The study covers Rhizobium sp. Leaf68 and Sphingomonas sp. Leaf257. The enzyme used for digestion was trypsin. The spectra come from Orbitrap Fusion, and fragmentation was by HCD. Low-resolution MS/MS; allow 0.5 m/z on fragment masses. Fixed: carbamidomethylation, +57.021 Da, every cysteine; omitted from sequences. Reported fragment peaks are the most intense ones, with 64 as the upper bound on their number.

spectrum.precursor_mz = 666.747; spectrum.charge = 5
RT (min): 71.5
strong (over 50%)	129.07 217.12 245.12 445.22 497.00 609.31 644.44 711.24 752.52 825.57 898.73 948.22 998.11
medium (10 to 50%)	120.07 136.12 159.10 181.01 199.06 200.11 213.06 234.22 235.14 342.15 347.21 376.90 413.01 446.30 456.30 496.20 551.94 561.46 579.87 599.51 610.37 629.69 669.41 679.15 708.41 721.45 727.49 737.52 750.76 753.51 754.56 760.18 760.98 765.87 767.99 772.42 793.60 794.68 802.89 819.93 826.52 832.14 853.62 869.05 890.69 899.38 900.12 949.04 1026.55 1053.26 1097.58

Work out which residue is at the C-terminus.
That is lysine (K).

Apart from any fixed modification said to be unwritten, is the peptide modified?
None to report.

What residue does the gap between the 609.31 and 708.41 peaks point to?
It works out to 99.10, which fits valine (V) (residue mass 99.07).

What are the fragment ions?
234.22 y2
347.21 y3
609.31 y5
708.41 y6
1053.26 y19²⁺
245.12 b2
1026.55 b9
1097.58 b10
711.24 b20³⁺
760.18 b21³⁺
802.89 b22³⁺
129.07 y1-H2O
669.41 b6-NH3
217.12 a2
832.14 b16-H2O²⁺ or b23³⁺
120.07 imm. F
136.12 imm. Y
610.37 y5 iso1

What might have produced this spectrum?
1. DEVERGQVLAKPGSITPHTDFQSEVYVLSK 0.98

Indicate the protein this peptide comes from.
Elongation factor Tu (tuf, A0A147J9N6, Sphingomonas sanguinis), residues 288 to 317.

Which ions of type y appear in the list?
y2, y3, y5, y6 and y19.

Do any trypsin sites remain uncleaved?
1, located after R5.

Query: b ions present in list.
b2, b9, b10, b20, b21 and b22.